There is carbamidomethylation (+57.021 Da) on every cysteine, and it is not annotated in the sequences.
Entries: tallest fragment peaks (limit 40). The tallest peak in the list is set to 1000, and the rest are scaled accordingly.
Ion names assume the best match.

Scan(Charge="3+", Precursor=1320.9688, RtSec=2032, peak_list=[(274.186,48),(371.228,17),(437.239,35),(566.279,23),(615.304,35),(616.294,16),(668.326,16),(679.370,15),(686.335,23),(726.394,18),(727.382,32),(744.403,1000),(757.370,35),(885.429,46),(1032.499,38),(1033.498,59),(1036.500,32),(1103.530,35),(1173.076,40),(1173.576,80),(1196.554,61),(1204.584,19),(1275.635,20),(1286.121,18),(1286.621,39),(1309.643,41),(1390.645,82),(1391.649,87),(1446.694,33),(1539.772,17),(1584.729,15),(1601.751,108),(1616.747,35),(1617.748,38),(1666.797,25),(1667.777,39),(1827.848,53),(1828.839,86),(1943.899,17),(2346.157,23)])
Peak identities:
ion	m/z
y6	744.40
b13 isotope	1391.65
b13	1390.65
y20++ isotope	1173.58
y10	1196.55
y9	1033.50
y2	274.19
b8	885.43
y11	1309.64
y20++	1173.08
y22++ isotope	1286.62
b15 isotope	1617.75
b9	1032.50
b5	615.30
b7	757.37
b15	1616.75
EPPL internal	437.24
b10	1103.53
y12	1446.69
y6-NH3	727.38
y14	1666.80
b6	686.34
PPLEE internal	566.28
b11	1204.58
y6-H2O	726.39
y22++	1286.12
b3	371.23
b6-H2O	668.33
PPLEEL internal	679.37
Call: KEIEDAAQFATADPEPPLEELGYHIYSSDPPFEVR (confident, 99%)
Formula: C179H262N42O60; Calculated monoisotopic mass: 3959.8741 Da; Mass error: +2.6 ppm; Bonds covered: 17 of 34; From protein: Pyruvate dehydrogenase E1 component subunit alpha, somatic form, mitochondrial (Pdha1, P35486); Location: 344-378; Organism: Mus musculus; Measured neutral mass: 3959.885 Da

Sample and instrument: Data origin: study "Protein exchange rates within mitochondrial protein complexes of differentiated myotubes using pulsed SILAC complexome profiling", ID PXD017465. The origin of the sample is Mus musculus. Sample details: strain: C2C12; material: differentiated myotubes, mitochondrial fraction; treatment: pulsed SILAC heavy arginine and lysine; time: 6 hours labelling. The proteins were cleaved with trypsin. How were the spectra acquired? On Q Exactive, using HCD.